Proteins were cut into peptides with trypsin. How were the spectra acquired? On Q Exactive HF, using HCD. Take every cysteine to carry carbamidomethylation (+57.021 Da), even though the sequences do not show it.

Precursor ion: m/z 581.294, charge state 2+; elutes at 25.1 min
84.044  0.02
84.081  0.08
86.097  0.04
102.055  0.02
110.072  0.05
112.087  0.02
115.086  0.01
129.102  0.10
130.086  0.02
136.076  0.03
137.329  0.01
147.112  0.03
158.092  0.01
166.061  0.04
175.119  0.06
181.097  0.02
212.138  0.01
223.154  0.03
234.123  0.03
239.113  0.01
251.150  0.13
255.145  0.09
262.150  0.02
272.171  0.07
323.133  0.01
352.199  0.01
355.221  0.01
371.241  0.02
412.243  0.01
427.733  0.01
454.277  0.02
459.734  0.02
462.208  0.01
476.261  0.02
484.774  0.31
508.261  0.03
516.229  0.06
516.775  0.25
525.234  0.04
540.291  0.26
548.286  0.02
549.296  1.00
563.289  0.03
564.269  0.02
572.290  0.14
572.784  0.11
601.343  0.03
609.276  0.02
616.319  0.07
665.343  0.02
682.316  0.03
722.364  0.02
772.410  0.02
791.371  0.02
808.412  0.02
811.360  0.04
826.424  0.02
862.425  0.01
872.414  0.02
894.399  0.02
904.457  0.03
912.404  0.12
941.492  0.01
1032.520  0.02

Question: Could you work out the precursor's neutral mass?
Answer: The neutral mass is 1160.573 Da, from (m/z − 1.00728) × 2.

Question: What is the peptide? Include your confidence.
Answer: EPNRFM[Oxidation]VPR
Certainty: confident

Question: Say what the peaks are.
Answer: p-CH4SO++ (549.296), y8-CH4SO++ (484.774), y8++ (516.775), p-H2O++ (572.290), p-NH3++ (572.784), y2-NH3 (255.145), y2 (272.171), y1 (175.119), y5-CH4SO (601.343), y8-NH3++ (508.261), immonium R-NH3 (112.087), y3 (371.241), y5 (665.343), a1 (102.055), b7-CH4SO (826.424), y4-CH4SO (454.277), immonium E-H2O (84.044), y7-NH3++ (459.734), b7-H2O (872.414), y1-NH3 (158.092), b3-H2O (323.133)

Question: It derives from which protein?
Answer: Glycogen phosphorylase, muscle form (Pygm, Q9WUB3), residues 594 to 602.

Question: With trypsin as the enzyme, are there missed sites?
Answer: Yes: after R4 (1 in all).